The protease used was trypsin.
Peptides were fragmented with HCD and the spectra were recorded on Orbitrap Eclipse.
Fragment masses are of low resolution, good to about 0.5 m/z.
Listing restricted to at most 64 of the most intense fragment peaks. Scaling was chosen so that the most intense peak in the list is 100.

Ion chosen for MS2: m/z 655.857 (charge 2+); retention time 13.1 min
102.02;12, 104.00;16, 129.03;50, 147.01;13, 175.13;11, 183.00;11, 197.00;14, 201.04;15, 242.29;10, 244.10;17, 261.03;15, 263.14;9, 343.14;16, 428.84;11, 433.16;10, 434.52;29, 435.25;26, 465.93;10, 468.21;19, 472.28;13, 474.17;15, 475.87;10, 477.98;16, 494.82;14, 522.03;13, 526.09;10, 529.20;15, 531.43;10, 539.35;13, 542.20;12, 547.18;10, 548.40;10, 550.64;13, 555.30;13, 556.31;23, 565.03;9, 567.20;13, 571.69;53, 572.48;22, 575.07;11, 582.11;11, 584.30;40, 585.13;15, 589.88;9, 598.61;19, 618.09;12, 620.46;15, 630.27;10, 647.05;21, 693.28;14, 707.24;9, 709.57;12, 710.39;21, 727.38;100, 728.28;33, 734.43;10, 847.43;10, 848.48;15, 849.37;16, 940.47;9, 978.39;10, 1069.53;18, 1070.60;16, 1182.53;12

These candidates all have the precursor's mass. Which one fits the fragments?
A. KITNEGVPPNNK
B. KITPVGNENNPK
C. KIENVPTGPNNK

C

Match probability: 99%
Peak assignments:
147.01	y1 +K
261.03	y2 +N
472.28	y4 +PN
529.20	y5 +G
630.27	y6 +T
727.38	y7 +P
940.47	y9 +NV
1069.53	y10 +E
1182.53	y11 +I
242.29	b2 +KI
584.30	b5 +ENV
129.03	y1-18
244.10	y2-17
468.21	b4-17
567.20	b5-17
343.14	a3
556.31	a5
647.05	prec-18(2+)
585.13	b5 isotope
728.28	y7 isotope